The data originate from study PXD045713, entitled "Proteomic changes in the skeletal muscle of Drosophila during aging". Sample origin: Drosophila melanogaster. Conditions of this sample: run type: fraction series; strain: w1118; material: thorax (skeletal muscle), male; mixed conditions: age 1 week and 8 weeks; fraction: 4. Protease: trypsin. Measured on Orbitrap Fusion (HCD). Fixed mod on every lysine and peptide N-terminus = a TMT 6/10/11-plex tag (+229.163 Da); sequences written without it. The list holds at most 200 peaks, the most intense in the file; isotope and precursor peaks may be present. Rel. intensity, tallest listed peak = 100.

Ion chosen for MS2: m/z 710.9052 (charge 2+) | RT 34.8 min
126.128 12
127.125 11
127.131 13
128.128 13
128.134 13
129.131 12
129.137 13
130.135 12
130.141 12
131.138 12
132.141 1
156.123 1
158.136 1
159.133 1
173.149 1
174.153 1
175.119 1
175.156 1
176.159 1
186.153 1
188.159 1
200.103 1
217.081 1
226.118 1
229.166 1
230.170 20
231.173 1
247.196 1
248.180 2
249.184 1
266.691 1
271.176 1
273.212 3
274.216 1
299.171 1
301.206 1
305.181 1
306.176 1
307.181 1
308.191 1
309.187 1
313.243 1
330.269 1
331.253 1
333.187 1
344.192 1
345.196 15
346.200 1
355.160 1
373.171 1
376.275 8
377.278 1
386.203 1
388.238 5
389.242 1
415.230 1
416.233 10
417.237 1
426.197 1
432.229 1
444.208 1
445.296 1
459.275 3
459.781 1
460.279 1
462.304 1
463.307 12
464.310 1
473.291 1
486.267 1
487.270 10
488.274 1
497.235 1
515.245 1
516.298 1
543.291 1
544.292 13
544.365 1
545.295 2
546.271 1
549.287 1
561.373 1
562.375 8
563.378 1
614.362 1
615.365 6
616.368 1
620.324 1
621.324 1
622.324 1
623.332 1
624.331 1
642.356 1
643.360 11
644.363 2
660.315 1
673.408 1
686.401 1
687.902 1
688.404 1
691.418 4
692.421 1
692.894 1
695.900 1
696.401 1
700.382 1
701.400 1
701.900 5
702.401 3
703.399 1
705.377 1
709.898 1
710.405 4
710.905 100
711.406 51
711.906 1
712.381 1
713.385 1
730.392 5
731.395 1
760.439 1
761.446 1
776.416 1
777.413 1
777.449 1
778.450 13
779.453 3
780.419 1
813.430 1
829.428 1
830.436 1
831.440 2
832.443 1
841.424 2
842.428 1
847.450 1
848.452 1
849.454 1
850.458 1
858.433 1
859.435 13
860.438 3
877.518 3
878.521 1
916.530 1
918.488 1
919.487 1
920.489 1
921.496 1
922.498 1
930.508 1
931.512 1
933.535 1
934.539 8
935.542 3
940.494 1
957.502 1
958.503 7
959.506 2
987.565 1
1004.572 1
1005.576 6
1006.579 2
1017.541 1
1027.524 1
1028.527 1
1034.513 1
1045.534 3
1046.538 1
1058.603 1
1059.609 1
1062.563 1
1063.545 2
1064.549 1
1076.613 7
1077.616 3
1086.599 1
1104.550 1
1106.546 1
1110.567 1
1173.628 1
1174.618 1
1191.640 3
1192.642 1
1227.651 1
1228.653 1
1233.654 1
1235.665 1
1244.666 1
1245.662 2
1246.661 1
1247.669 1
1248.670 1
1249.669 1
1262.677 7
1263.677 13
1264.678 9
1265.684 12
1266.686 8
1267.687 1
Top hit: DAAGVSEVSK
How sure: firm, 99%
Modifications: only the fixed ones; Chemical formula: C55[13C]8H107N13[15N]2O21; Theoretical neutral mass: 1419.7975 Da; Precursor error: -1.2 ppm; Cleavages seen: 9 of 9; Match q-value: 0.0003; Precursor neutral mass: 1419.796 Da
Interpreted peaks: 126.13 is tag reporter | 127.13 is tag reporter | 127.13 is tag reporter | 128.13 is tag reporter | 128.13 is tag reporter | 129.13 is tag reporter | 129.14 is tag reporter | 130.14 is tag reporter | 130.14 is tag reporter | 131.14 is tag reporter | 132.14 is tag reporter isotope | 200.10 is AAG internal | 217.08 is SE internal | 230.17 is tag ion | 231.17 is tag ion isotope | 299.17 is AAGV internal | 345.20 is b1 | 346.20 is b1 isotope | 373.17 is GVSE internal | 376.28 is y1 | 377.28 is y1 isotope | 388.24 is a2 | 389.24 is a2 isotope | 416.23 is b2 | 417.24 is b2 isotope | 445.30 is y2-H2O | 459.28 is a3 | 460.28 is a3 isotope | 463.31 is y2 | 464.31 is y2 isotope | 487.27 is b3 | 488.27 is b3 isotope | 516.30 is a4 | 544.29 is b4 | 544.37 is y3-H2O | 545.30 is b4 isotope | 562.38 is y3 | 563.38 is y3 isotope | 615.37 is a5 | 616.37 is a5 isotope | 643.36 is b5 | 644.36 is b5 isotope | 673.41 is y4-H2O | 691.42 is y4 | 692.42 is y4 isotope | 701.90 is p-H2O^2 | 702.40 is a6 | 703.40 is a6 isotope | 710.91 is p^2 | 711.41 is p^2 isotope | 711.91 is p^2 2nd isotope | 730.39 is b6 | 731.40 is b6 isotope | 760.44 is y5-H2O | 761.45 is y5-H2O isotope | 778.45 is y5 | 779.45 is y5 isotope | 831.44 is a7 | 832.44 is a7 isotope | 841.42 is b7-H2O | 842.43 is b7-H2O isotope | 859.44 is b7 | 860.44 is b7 isotope | 877.52 is y6 | 878.52 is y6 isotope | 916.53 is y7-H2O | 930.51 is a8 | 931.51 is a8 isotope | 934.54 is y7 | 935.54 is y7 isotope | 940.49 is b8-H2O | 958.50 is b8 | 959.51 is b8 isotope | 987.57 is y8-H2O | 1005.58 is y8 | 1006.58 is y8 isotope | 1017.54 is a9 | 1027.52 is b9-H2O | 1028.53 is b9-H2O isotope | 1045.53 is b9 | 1046.54 is b9 isotope | 1058.60 is y9-H2O | 1059.61 is y9-H2O isotope | 1076.61 is y9 | 1077.62 is y9 isotope